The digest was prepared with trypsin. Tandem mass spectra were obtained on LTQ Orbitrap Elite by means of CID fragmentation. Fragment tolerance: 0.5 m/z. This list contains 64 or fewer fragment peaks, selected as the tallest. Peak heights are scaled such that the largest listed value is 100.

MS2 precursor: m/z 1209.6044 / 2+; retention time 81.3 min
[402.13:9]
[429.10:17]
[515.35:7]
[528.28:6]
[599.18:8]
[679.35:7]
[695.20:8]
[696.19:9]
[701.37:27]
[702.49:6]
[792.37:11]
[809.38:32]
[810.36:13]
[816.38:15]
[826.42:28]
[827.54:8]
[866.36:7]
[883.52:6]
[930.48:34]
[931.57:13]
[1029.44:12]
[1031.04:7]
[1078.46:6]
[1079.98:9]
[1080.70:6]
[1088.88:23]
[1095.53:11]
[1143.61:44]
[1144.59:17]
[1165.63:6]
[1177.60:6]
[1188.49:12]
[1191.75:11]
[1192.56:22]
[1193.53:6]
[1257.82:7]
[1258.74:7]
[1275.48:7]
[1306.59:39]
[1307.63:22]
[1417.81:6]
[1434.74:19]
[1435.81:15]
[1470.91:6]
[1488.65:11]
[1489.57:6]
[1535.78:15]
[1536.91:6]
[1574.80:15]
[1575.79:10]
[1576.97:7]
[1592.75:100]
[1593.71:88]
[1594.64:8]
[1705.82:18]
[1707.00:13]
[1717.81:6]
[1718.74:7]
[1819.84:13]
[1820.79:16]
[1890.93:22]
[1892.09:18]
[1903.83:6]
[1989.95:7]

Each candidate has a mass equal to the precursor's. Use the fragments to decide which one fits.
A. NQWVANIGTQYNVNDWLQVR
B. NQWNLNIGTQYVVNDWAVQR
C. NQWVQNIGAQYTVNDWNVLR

Final answer: A, NQWVANIGTQYNVNDWLQVR.

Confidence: 99%
Labelled peaks: 402.13 [y3] | 429.10 [b3] | 515.35 [y4] | 528.28 [b4] | 599.18 [b5] | 695.20 [b6-18] | 696.19 [b6-17] | 701.37 [y5] | 702.49 [y5 13C] | 809.38 [b7-17] | 810.36 [b7-17 13C] | 816.38 [y6] | 826.42 [b7] | 827.54 [b7 13C] | 866.36 [b8-17] | 883.52 [b8] | 930.48 [y7] | 931.57 [y7 13C] | 1029.44 [y8] | 1088.88 [y18(2+)] | 1095.53 [b10-17] | 1143.61 [y9] | 1144.59 [y9 13C] | 1275.48 [b11] | 1306.59 [y10] | 1307.63 [y10 13C] | 1434.74 [y11] | 1435.81 [y11 13C] | 1488.65 [b13] | 1489.57 [b13 13C] | 1535.78 [y12] | 1536.91 [y12 13C] | 1574.80 [y13-18 or a14] | 1592.75 [y13] | 1593.71 [y13 13C] | 1705.82 [y14] | 1707.00 [y14 13C] | 1717.81 [b15] | 1718.74 [b15 13C] | 1819.84 [y15] | 1820.79 [y15 13C] | 1890.93 [y16] | 1892.09 [y16 13C] | 1903.83 [b16] | 1989.95 [y17]